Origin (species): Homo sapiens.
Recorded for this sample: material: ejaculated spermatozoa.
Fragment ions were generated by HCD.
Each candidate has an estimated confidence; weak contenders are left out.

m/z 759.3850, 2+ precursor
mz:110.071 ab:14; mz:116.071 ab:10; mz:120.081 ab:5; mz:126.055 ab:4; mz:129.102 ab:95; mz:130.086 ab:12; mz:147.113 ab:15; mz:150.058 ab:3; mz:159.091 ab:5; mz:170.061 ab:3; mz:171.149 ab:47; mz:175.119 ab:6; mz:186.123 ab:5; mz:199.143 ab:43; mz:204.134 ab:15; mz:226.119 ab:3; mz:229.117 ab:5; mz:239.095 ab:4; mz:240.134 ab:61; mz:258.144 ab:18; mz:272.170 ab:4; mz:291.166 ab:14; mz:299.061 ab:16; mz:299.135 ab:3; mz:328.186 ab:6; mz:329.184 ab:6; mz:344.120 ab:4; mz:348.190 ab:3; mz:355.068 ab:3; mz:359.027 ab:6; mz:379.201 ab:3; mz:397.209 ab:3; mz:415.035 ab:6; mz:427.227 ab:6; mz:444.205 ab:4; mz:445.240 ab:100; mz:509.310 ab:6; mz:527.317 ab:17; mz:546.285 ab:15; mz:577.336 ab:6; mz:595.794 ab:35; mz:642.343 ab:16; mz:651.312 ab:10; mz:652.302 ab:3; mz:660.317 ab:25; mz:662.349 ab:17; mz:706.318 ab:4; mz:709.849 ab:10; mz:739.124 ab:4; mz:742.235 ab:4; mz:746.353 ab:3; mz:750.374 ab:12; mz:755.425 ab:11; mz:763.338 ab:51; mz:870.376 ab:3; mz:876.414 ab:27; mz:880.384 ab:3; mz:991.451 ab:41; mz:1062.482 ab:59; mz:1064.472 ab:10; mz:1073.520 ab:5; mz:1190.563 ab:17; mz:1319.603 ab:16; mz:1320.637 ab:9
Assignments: y1 +K = 147.113, y2 +G = 204.134, y3 +S = 291.166, y4 +G = 348.190, y5 +P = 445.240, y6 +T = 546.285, y7 +C[+57.0215] = 706.318, y8 +G = 763.338, y9 +I = 876.414, y10 +D = 991.451, y11 +A = 1062.482, y12 +K = 1190.563, y12²⁺ = 595.794, y13 +E = 1319.603, y13²⁺ = 660.317, y14²⁺ +V = 709.849, b2 +VV = 199.143, b3 +E = 328.186, b5 +KA = 527.317, b6 +D = 642.343, b7 +I = 755.425, b10 +GC[+57.0215]T = 1073.520, y1-H2O = 129.102, y1-NH3 = 130.086, y2-H2O = 186.123, y5-H2O = 427.227, y13-H2O²⁺ = 651.312, b5-H2O = 509.310, a2 = 171.149, precursor-H2O²⁺ = 750.374, VE internal = 229.117, EK-H2O internal = 240.134, EK internal = 258.144, PGSG internal = 299.135, EKA internal = 329.184, EKAD internal = 444.205
Candidates:
* VVEKADIGC[+57.0215]TPGSGK	0.99
Chemical formula: C63H108N18O23S
Calculated mass: 1516.7555 Da
Explained intensity: 83%
Residues the ladder does not order: none